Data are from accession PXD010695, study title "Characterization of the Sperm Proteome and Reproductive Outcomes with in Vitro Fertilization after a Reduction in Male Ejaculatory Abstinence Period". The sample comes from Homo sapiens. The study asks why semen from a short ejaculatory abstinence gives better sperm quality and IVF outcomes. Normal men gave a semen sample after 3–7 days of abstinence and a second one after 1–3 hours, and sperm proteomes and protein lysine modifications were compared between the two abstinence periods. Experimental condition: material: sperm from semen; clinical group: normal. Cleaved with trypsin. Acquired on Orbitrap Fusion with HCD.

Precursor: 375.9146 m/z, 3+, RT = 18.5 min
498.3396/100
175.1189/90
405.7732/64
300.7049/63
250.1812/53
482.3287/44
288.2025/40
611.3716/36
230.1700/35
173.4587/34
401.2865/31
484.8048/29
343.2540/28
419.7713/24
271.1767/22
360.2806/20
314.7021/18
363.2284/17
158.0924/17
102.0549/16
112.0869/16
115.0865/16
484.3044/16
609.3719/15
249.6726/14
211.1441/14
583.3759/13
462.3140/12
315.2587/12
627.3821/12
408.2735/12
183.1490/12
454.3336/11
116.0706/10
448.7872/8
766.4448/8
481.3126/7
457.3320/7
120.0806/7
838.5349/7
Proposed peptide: [TMT6plex]-LREPLLR (prob. 0.99)
Mods: a TMT 6/10/11-plex tag on the N-terminus; Formula: C48[13C]4H93N14[15N]O12; Cleavages seen: 6 of 6; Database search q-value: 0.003; From protein: Mucosa-associated lymphoid tissue lymphoma translocation protein 1 (MALT1, Q9UDY8); Species: Homo sapiens; Residues whose order the peaks leave open: none
Fragment ions:
498.3396/100 <y4>
175.1189/90 <y1>
405.7732/64 <unknown>
300.7049/63 <unknown>
250.1812/53 <b2++>
482.3287/44 <b2-NH3>
288.2025/40 <y2>
611.3716/36 <b3-NH3>
230.1700/35 <tag ion>
173.4587/34 <unknown>
401.2865/31 <y3>
484.8048/29 <unknown>
343.2540/28 <b1>
419.7713/24 <b5++>
271.1767/22 <y2-NH3>
360.2806/20 <unknown>
314.7021/18 <b3++>
363.2284/17 <b4++>
158.0924/17 <y1-NH3>
102.0549/16 <E immonium>
112.0869/16 <R-NH3 immonium>
115.0865/16 <unknown>
484.3044/16 <unknown>
609.3719/15 <y5-H2O>
249.6726/14 <y4++>
211.1441/14 <int. PL>
583.3759/13 <unknown>
462.3140/12 <unknown>
315.2587/12 <a1>
627.3821/12 <y5>
408.2735/12 <unknown>
183.1490/12 <int. PL-CO>
454.3336/11 <unknown>
116.0706/10 <unknown>
448.7872/8 <unknown>
766.4448/8 <unknown>
481.3126/7 <y4-NH3>
457.3320/7 <unknown>
120.0806/7 <unknown>
838.5349/7 <b5>